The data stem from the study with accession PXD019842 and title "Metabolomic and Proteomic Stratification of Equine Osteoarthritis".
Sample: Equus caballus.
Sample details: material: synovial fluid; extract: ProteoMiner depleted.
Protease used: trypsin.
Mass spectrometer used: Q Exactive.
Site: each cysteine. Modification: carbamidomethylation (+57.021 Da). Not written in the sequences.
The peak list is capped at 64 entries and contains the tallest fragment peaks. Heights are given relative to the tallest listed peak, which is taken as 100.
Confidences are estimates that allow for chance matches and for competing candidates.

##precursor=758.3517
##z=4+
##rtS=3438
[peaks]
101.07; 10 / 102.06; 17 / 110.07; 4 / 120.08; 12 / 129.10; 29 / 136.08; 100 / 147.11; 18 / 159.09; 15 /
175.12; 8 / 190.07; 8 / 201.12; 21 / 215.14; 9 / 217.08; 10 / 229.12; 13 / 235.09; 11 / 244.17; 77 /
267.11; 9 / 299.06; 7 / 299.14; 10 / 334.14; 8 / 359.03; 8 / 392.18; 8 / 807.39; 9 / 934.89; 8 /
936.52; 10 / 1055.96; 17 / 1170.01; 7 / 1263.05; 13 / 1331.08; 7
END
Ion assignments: -
Suggested sequence: no reliable match